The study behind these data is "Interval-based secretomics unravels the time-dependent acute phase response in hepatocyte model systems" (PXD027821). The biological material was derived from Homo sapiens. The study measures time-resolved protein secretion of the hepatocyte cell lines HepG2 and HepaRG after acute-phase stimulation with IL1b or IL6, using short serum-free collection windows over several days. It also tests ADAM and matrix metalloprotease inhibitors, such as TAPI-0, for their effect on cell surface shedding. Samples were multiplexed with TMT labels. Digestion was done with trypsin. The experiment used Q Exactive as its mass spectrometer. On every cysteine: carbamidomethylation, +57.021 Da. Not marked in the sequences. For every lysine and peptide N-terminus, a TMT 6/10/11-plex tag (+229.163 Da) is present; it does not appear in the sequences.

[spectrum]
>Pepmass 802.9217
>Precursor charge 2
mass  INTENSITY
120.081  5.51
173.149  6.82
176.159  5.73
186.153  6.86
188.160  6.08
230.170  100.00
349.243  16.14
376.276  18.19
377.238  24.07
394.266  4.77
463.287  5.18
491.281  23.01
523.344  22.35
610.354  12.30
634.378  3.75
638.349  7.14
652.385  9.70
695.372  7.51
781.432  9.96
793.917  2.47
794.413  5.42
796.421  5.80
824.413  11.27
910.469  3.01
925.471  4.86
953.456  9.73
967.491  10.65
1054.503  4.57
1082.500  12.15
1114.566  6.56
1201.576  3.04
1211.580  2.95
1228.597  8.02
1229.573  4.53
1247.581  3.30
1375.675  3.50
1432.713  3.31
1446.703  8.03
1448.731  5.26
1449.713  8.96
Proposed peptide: FNFGEEEFK
Chance of being right: 99%
Formula: C70[13C]8H111N13[15N]2O21
Matched intensity: 83%
Bonds covered: 8 of 8
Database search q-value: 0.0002
Protein match: ATP-dependent RNA helicase DDX1 (DDX1, Q92499)
Position in protein: 240-248
Taxon: Homo sapiens
Neutral mass: 1603.829 Da
Peak identities: 120.081 Imm-F; 230.170 whole tag; 349.243 a1; 376.276 y1; 377.238 b1; 463.287 a2; 491.281 b2; 523.344 y2; 610.354 a3; 634.378 y3-H2O; 638.349 b3; 652.385 y3; 695.372 b4; 781.432 y4; 793.917 parent-H2O^2+; 794.413 parent-NH3^2+; 796.421 a5; 824.413 b5; 910.469 y5; 953.456 b6; 967.491 y6; 1054.503 a7; 1082.500 b7; 1114.566 y7; 1201.576 a8; 1228.597 y8; 1229.573 b8